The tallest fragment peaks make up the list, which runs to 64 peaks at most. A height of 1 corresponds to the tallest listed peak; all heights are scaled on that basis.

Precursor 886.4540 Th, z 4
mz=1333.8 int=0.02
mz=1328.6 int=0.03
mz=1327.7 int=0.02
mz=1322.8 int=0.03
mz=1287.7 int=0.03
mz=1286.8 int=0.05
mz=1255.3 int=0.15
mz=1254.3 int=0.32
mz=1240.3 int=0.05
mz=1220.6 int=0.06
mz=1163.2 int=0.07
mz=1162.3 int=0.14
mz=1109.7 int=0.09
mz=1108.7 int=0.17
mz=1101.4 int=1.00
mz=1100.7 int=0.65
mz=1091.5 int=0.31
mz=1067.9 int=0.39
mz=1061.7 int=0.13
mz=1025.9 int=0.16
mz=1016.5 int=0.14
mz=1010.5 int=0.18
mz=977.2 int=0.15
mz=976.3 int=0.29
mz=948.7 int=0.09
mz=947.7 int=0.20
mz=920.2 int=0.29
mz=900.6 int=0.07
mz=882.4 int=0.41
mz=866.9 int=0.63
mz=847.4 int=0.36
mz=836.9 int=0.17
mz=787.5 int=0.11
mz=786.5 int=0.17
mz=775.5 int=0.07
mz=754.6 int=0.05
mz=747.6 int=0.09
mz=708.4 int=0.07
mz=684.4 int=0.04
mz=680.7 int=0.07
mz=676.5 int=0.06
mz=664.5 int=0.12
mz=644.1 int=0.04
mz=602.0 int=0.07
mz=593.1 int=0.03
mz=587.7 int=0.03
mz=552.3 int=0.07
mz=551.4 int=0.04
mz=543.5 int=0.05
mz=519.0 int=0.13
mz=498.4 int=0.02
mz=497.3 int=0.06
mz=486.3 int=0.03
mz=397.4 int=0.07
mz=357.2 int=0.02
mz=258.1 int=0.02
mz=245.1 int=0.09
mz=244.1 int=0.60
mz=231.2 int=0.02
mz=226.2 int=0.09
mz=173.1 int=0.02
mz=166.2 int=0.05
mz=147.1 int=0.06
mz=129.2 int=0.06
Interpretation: FRSQNGSLGSSVMAAVGPPRSEGPHHITSTPGVPK (almost certain)
PTMs: none
Chemical formula: C152H244N48O48S
Error: +0.6 ppm
Matched intensity: 44%
Cleavages seen: 12 of 34
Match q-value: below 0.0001
Stretches of unproven order: F1-V12, G17-E22, G23-H25, T28-T30, P31-G32
Ion assignments:
mz=1333.8 int=0.02 ion=?
mz=1328.6 int=0.03 ion=?
mz=1327.7 int=0.02 ion=y13
mz=1322.8 int=0.03 ion=b26++
mz=1287.7 int=0.03 ion=?
mz=1286.8 int=0.05 ion=?
mz=1255.3 int=0.15 ion=?
mz=1254.3 int=0.32 ion=b25++
mz=1240.3 int=0.05 ion=?
mz=1220.6 int=0.06 ion=b12
mz=1163.2 int=0.07 ion=?
mz=1162.3 int=0.14 ion=y23++
mz=1109.7 int=0.09 ion=?
mz=1108.7 int=0.17 ion=b22++
mz=1101.4 int=1.00 ion=?
mz=1100.7 int=0.65 ion=b33+++
mz=1091.5 int=0.31 ion=?
mz=1067.9 int=0.39 ion=b32+++
mz=1061.7 int=0.13 ion=?
mz=1025.9 int=0.16 ion=y20++
mz=1016.5 int=0.14 ion=?
mz=1010.5 int=0.18 ion=?
mz=977.2 int=0.15 ion=?
mz=976.3 int=0.29 ion=y19++
mz=948.7 int=0.09 ion=?
mz=947.7 int=0.20 ion=?
mz=920.2 int=0.29 ion=b27+++
mz=900.6 int=0.07 ion=?
mz=882.4 int=0.41 ion=?
mz=866.9 int=0.63 ion=?
mz=847.4 int=0.36 ion=?
mz=836.9 int=0.17 ion=?
mz=787.5 int=0.11 ion=y8 13C
mz=786.5 int=0.17 ion=y8
mz=775.5 int=0.07 ion=?
mz=754.6 int=0.05 ion=?
mz=747.6 int=0.09 ion=b15++
mz=708.4 int=0.07 ion=?
mz=684.4 int=0.04 ion=?
mz=680.7 int=0.07 ion=?
mz=676.5 int=0.06 ion=b13++
mz=664.5 int=0.12 ion=y13++
mz=644.1 int=0.04 ion=?
mz=602.0 int=0.07 ion=?
mz=593.1 int=0.03 ion=?
mz=587.7 int=0.03 ion=?
mz=552.3 int=0.07 ion=?
mz=551.4 int=0.04 ion=?
mz=543.5 int=0.05 ion=?
mz=519.0 int=0.13 ion=y10++
mz=498.4 int=0.02 ion=y5 13C
mz=497.3 int=0.06 ion=y5
mz=486.3 int=0.03 ion=?
mz=397.4 int=0.07 ion=?
mz=357.2 int=0.02 ion=?
mz=258.1 int=0.02 ion=?
mz=245.1 int=0.09 ion=?
mz=244.1 int=0.60 ion=y2
mz=231.2 int=0.02 ion=?
mz=226.2 int=0.09 ion=y2-H2O
mz=173.1 int=0.02 ion=?
mz=166.2 int=0.05 ion=?
mz=147.1 int=0.06 ion=y1
mz=129.2 int=0.06 ion=y1-H2O

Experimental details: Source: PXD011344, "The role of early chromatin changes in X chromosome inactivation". The biological material was derived from Mus musculus. Sample details: strain: TX1072 female embryonic stem cell line or derived clone; material: embryonic stem cell nuclear extract; extract: anti-FLAG immunoprecipitation, on-bead digest. The enzyme used for digestion was trypsin. Fragmentation was carried out by HCD, with Orbitrap Fusion as the instrument. Fragment m/z values are accurate only to about 0.5.